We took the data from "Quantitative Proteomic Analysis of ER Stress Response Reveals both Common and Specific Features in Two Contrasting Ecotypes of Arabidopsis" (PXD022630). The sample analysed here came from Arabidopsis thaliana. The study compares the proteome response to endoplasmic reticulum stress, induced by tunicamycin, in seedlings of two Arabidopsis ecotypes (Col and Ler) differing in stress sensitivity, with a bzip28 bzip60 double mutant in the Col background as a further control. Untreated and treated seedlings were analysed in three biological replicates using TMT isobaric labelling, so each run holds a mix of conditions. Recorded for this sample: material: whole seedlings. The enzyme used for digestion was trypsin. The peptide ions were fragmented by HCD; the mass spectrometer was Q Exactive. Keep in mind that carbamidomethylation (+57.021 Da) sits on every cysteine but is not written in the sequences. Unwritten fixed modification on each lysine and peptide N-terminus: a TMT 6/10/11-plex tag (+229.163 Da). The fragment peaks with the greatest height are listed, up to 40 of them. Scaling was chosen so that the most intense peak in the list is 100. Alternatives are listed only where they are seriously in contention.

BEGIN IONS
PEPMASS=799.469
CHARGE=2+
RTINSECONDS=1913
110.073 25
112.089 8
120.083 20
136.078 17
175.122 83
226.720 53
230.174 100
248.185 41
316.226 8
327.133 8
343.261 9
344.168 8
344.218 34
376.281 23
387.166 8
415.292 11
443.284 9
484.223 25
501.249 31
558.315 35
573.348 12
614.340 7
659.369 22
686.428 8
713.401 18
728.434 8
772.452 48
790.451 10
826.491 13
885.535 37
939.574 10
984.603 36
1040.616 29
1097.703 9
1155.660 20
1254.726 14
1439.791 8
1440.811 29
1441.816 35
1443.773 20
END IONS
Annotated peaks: y1 at 175.12, y4 at 501.25, y5 at 614.34, y6 at 713.40, y7 at 826.49, y8 at 939.57, y9 at 1040.62, y10 at 1155.66, y11 at 1254.73, b1 at 344.22, b2 at 443.28, b3 at 558.32, b4 at 659.37, b5 at 772.45, b6 at 885.54, b7 at 984.60, b8 at 1097.70, y3-17 at 387.17, y4-17 at 484.22, a1 at 316.23, a2 at 415.29, internal PND at 327.13, imm R-17 at 112.09, whole tag at 230.17
Best hit: NVDTLIVIPNDR
Estimated confidence: high
Modifications: only the fixed ones
Formula: C67[13C]4H121N18[15N]O22
Calculated mass: 1596.9038 Da
Share of listed intensity explained: 66%
Observed mass: 1596.923 Da
Residues whose order the peaks leave open: P9-D11